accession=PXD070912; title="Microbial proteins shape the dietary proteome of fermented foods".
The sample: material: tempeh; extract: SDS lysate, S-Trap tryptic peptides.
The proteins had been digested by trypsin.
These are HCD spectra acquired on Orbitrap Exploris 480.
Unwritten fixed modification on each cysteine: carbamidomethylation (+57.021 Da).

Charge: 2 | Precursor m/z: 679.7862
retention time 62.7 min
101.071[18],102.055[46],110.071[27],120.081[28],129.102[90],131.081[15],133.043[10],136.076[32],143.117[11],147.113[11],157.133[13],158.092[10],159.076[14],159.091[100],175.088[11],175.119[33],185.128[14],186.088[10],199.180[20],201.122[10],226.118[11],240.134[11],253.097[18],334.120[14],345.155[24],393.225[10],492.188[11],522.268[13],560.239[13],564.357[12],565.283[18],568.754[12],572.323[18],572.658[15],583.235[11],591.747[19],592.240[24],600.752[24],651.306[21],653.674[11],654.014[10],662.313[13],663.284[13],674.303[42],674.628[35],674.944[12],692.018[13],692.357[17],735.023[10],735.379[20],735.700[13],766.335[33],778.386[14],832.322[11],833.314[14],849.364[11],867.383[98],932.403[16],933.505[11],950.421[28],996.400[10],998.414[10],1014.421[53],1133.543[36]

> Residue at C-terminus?
Arginine, symbol R.

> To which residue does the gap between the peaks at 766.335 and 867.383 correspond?
The gap amounts to 101.048; the matching residue is threonine (T) at residue mass 101.048.

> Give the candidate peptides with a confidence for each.
SAWM[Oxidation]TDEEFAR, very strong, 99%

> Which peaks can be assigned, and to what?
mz,ion
159.091,immonium W
867.383,y7
1014.421,y8
102.055,immonium E
175.119,y1
766.335,y6
950.421,y8-CH4SO
120.081,immonium F
345.155,b3
600.752,y9²⁺
592.240,y9-NH3²⁺
651.306,y5
591.747,y9-H2O²⁺
131.081,a2
159.076,b2
334.120,internal-WM[Oxidation]
522.268,y4
568.754,y9-CH4SO²⁺
492.188,b4
158.092,y1-NH3
996.400,y8-H2O
393.225,y3

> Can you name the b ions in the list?
b2, b3 and b4.

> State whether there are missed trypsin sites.
Count: 0.